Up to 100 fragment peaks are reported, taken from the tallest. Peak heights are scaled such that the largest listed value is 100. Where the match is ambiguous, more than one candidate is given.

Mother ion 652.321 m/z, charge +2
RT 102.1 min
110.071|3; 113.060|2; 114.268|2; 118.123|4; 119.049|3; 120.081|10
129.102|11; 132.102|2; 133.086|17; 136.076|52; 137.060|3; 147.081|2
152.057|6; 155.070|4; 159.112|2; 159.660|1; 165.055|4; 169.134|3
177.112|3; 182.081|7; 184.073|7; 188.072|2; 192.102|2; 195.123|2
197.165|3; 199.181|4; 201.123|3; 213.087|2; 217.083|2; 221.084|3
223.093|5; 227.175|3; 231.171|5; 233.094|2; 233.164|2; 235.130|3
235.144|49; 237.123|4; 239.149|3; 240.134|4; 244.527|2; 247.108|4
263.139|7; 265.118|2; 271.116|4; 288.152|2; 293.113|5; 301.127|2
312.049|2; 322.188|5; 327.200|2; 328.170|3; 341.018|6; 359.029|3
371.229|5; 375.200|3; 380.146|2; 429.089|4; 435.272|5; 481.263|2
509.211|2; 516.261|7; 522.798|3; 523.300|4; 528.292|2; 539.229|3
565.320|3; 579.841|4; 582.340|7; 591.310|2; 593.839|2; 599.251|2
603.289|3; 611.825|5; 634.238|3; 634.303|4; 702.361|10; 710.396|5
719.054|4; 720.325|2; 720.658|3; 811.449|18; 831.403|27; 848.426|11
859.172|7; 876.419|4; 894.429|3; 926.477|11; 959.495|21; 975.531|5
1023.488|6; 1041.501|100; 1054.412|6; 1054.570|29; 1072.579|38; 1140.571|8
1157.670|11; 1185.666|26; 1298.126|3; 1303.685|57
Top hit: YVDDTQFLRF, 0.99
PTMs: none
Elemental formula: C61H86N14O18
Calculated mass: 1302.6245 Da
Bonds covered: 8 of 9
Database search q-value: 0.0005
Organism: Homo sapiens
Precursor neutral mass: 1302.627 Da
Order taken from the database: R9-F10
Ion assignments:
m/z 1041.501: y8
m/z 136.076: immonium Y
m/z 235.144: a2
m/z 811.449: y6
m/z 926.477: y7
m/z 120.081: immonium F
m/z 1140.571: y9
m/z 263.139: b2
m/z 582.340: y4
m/z 1023.488: y8-H2O
m/z 322.188: y2
m/z 710.396: y5
m/z 435.272: y3

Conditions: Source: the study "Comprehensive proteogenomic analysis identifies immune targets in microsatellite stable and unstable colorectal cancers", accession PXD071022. Sampled organism(s): Homo sapiens. Sample details: material: primary tumor tissue (rectum); clinical group: rectum adenocarcinoma; extract: HLA class I peptides (W6/32 immunoprecipitation). A protease was not used on the sample before the peptides were measured. For these measurements the instrument was Orbitrap Ascend.